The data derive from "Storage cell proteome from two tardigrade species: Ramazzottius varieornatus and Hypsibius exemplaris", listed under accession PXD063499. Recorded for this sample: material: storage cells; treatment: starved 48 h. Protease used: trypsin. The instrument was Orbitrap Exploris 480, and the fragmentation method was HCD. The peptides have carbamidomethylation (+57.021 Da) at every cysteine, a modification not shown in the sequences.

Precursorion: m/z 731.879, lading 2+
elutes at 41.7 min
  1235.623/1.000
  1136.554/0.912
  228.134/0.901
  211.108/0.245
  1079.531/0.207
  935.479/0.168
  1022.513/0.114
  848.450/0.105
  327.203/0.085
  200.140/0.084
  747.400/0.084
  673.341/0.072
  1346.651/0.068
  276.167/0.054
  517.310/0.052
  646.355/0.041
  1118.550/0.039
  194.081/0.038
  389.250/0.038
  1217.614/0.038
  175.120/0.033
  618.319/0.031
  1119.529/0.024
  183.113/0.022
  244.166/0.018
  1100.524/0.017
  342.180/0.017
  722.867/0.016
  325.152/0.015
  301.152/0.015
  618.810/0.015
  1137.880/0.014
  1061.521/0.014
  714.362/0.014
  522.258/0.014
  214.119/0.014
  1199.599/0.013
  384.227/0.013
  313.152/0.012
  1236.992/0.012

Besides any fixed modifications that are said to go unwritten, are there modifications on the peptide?
Modifications to report: none.

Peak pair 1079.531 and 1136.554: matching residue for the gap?
The match is glycine (G): gap 57.023, residue mass 57.021.

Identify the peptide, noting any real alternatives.
VQVGGSSTTEQITR (prob. 99%)

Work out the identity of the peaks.
175.12 is y1, 200.14 is a2, 211.11 is b2-NH3, 214.12 is int(VGG), 228.13 is b2, 276.17 is y2, 301.15 is int(VGGS), 327.20 is b3, 342.18 is int(QVGG), 384.23 is b4, 389.25 is y3, 517.31 is y4, 618.32 is y12(2+), 646.36 is y5, 673.34 is y13-H2O(2+), 722.87 is parent-H2O(2+), 747.40 is y6, 848.45 is y7, 935.48 is y8, 1022.51 is y9, 1061.52 is y10-H2O, 1079.53 is y10, 1118.55 is y11-H2O, 1119.53 is y11-NH3, 1136.55 is y11, 1217.61 is y12-H2O, 1235.62 is y12, 1346.65 is y13-NH3

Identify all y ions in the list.
y1, y2, y3, y4, y5, y6, y7, y8, y9, y10, y11 and y12.

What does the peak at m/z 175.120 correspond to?
The signal at m/z 175.120 corresponds to y1, namely the last residue (R), charge 1+.